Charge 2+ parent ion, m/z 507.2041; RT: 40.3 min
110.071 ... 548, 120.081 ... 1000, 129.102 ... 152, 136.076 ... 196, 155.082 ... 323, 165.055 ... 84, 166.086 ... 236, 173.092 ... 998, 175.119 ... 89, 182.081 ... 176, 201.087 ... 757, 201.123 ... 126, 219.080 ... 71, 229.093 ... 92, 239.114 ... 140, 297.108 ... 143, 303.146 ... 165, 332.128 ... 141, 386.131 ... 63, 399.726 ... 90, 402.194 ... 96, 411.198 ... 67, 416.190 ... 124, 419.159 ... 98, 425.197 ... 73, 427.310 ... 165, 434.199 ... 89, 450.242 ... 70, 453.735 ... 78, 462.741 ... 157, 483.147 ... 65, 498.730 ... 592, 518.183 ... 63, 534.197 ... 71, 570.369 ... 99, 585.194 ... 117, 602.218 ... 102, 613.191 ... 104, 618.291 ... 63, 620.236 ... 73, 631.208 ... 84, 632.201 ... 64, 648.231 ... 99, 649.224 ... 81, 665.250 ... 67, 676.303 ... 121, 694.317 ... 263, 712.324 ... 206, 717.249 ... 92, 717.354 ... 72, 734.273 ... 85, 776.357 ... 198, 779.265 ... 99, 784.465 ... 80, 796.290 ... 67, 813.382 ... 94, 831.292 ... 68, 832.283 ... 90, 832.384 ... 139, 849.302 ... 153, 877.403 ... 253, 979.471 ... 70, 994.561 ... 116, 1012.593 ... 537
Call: AEMSSNNNF [high]
Calculated monoisotopic mass: 1012.3920 Da
Mass error: +1.6 ppm
Matched intensity: 33%
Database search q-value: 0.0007
Residues whose order the peaks leave open: A1-E2, S5-N6
Annotated peaks:
120.08: imm. F
166.09: y1
173.09: a2
201.09: b2
332.13: b3
419.16: b4
620.24: b6
665.25: y6-NH3
717.25: b7-NH3
734.27: b7
796.29: y7-NH3
831.29: b8-NH3

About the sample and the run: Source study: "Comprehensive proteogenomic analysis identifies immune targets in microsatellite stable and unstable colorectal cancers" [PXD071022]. Sample from Homo sapiens. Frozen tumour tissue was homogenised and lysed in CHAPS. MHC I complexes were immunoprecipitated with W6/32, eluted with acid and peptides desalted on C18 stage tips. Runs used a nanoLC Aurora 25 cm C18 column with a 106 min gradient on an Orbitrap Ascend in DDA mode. Conditions of this sample: material: primary tumor tissue (colon); clinical group: colorectal adenocarcinoma; extract: HLA class I peptides (W6/32 immunoprecipitation). Data were acquired on peptides that had not been treated with a protease. Run on Orbitrap Ascend.